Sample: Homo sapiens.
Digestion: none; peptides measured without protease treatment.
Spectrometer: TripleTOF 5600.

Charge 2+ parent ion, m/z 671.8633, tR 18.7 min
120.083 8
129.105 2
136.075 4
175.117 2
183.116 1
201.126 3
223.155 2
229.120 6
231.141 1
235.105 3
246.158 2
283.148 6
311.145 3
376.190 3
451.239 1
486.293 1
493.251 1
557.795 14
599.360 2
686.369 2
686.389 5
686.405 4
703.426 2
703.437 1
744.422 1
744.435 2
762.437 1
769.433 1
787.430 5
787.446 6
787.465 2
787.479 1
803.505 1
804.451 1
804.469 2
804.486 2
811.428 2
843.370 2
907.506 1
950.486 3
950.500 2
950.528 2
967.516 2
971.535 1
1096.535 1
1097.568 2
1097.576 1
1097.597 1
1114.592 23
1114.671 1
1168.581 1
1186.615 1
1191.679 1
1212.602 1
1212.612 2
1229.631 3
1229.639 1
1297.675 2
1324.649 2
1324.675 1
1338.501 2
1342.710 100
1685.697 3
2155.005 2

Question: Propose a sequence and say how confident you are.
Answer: IDFYTSITRAR (0.99)

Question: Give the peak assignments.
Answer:
m/z 120.083: imm. F
m/z 136.075: imm. Y
m/z 175.117: y_1
m/z 201.126: a_2
m/z 229.120: b_2
m/z 246.158: y_2
m/z 376.190: b_3
m/z 557.795: y_9²⁺
m/z 599.360: y_5-NH3
m/z 686.389: y_6-NH3
m/z 703.426: y_6
m/z 787.446: y_7-NH3
m/z 804.469: y_7
m/z 950.500: y_8-NH3
m/z 967.516: y_8
m/z 1097.568: b_9
m/z 1097.576: y_9-NH3
m/z 1114.592: y_9
m/z 1168.581: b_10
m/z 1212.602: y_10-NH3
m/z 1229.631: y_10
m/z 1342.710: prec

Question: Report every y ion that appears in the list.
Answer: y1, y2, y6, y7, y8, y9 and y10.

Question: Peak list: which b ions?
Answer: b2, b3, b9 and b10.

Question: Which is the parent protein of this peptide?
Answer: Heat shock 70 kDa protein 1-like (HSPA1L, P34931), residues 293 to 303 (other genes whose proteins hold it: 2).